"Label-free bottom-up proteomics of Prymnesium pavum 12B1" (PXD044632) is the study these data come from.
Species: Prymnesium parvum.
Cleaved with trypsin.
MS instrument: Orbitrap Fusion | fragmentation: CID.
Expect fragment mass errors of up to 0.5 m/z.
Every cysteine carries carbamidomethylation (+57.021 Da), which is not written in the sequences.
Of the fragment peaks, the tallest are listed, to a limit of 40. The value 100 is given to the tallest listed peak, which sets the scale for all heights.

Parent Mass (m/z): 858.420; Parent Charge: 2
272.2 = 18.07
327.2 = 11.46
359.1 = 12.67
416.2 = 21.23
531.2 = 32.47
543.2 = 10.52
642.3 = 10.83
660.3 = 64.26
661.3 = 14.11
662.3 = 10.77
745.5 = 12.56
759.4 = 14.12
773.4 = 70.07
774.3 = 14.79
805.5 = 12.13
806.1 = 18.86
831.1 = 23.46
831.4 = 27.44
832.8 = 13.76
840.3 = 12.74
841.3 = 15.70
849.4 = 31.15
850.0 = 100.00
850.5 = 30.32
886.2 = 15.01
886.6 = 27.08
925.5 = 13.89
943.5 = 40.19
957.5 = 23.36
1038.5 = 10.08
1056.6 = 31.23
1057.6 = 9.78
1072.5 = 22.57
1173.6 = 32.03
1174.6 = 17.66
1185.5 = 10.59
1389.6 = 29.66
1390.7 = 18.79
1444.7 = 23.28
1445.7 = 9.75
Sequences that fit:
#1 AVGVSETDALLEDGSPR - 99%
Modifications: none; Formula: C71H118N20O29; Calculated mass: 1714.8374 Da; Share of listed intensity explained: 69%; Protein match: Uncharacterized protein (AB1Y20_003867, A0AB34J6E4); Residues: 140-156
Peak assignments: {"y2": 272.2, "b4": 327.2, "y3": 359.1, "y4": 416.2, "y5": 531.2, "b6": 543.2, "y6-H2O": 642.3, "y6": 660.3, "y6 13C": 661.3, "b8": 759.4, "y7": 773.4, "y7 13C": 774.3, "precursor-H2O 2+": 849.4, "y8": 886.6, "b10-H2O": 925.5, "b10": 943.5, "y9": 957.5, "b11-H2O": 1038.5, "b11": 1056.6, "b11 13C": 1057.6, "y10": 1072.5, "y11": 1173.6, "y11 13C": 1174.6, "b12": 1185.5, "y13": 1389.6, "y13 13C": 1390.7, "b15": 1444.7, "b15 13C": 1445.7}